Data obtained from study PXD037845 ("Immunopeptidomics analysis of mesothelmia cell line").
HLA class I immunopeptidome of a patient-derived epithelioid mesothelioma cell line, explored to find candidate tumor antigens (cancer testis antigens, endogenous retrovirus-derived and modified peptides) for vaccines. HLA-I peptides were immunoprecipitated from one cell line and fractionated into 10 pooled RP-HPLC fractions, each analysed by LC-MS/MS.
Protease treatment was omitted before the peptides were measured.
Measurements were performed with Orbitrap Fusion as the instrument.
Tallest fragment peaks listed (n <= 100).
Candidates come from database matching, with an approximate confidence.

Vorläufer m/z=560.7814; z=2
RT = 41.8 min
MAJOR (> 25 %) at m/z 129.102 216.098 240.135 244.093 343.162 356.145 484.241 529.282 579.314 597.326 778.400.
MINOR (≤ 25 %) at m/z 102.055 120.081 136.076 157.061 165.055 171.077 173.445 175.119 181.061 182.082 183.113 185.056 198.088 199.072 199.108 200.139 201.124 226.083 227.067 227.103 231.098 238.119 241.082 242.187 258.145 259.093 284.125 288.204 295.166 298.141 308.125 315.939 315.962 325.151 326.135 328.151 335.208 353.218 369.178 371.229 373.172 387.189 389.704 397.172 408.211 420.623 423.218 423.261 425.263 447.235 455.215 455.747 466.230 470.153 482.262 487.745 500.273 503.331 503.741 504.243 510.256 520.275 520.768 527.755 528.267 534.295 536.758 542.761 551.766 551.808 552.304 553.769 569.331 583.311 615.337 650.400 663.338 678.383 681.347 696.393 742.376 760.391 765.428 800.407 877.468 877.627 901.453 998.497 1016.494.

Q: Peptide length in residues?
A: The peptide is 9 residues long.

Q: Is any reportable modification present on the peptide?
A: No modification to report.

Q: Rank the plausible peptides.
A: NEVPEEKLY (99%)

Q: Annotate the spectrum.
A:
  102.06 imm E
  136.08 imm Y
  182.08 y1
  216.10 a2
  226.08 b2-18
  227.07 b2-17
  244.09 b2
  295.17 y2
  325.15 b3-18
  326.14 b3-17
  343.16 b3
  353.22 int(EKL-18)
  356.15 int(PEE)
  369.18 int(EEK-18)
  371.23 int(EKL)
  387.19 int(EEK)
  389.70 y6^2+
  423.26 y3
  455.22 int(EVPE)
  484.24 int(PEEK)
  500.27 int(EEKL)
  534.30 y4-18
  552.30 y4
  597.33 int(PEEKL)
  663.34 y5-18
  681.35 y5
  760.39 y6-18
  778.40 y6
  877.47 y7

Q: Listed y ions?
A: y1, y2, y3, y4, y5, y6 and y7.

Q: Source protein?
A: Plasma membrane calcium-transporting ATPase 4 (ATP2B4, P23634), residues 555 to 563.

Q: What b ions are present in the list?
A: b2 and b3.

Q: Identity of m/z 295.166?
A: The peak at m/z 295.166 belongs to y2, i.e. the last 2 residues (LY), charge 1+.